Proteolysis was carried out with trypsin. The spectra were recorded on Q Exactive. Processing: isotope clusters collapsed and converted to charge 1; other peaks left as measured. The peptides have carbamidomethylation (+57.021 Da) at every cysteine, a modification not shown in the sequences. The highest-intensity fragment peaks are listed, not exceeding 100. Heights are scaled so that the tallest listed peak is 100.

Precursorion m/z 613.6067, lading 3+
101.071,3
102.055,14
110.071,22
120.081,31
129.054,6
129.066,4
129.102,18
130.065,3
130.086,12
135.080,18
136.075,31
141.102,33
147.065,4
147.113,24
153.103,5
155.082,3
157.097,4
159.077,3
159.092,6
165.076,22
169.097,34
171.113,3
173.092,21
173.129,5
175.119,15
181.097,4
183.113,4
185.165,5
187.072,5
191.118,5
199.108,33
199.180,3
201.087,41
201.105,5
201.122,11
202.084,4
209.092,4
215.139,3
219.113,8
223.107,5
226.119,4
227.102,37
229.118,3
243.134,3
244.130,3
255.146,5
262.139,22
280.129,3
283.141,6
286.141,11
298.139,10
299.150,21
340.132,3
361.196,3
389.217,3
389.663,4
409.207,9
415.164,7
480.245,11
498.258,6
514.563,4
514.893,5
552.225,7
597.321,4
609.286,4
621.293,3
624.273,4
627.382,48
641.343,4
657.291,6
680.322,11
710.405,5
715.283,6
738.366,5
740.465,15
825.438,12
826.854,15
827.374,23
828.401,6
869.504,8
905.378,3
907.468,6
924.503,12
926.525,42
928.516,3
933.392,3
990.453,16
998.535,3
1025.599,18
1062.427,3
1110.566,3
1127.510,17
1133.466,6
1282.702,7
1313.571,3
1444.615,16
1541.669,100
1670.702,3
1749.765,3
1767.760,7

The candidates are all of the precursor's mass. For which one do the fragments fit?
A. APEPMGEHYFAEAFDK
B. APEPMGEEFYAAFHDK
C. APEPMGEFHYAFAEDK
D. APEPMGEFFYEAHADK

APEPMGEHYFAEAFDK (A). Totals of matched b and y ions: 16 for A, 11 for B, 13 for C and 11 for D.

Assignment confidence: near certain, 99%
Labelled peaks: 1541.669 (y13), 169.097 (b2), 141.102 (a2), 120.081 (F immonium), 136.075 (Y immonium), 147.113 (y1), 262.139 (y2), 110.071 (H immonium), 129.102 (y1-H2O), 1127.510 (y9), 990.453 (y8), 1444.615 (y12), 826.854 (y14-H2O++), 102.055 (E immonium), 130.086 (y1-NH3), 680.322 (y6), 480.245 (y4), 298.139 (b3), 409.207 (y3), 552.225 (PMGEH internal), 1767.760 (y15), 415.164 (EPMG internal), 657.291 (y11++), 715.283 (PMGEHY internal), 514.893 (y13+++ isotope), 514.563 (y13+++), 609.286 (y5), 1670.702 (y14), 1313.571 (y11), 280.129 (b3-H2O), 244.130 (y2-H2O), 1749.765 (y15-H2O)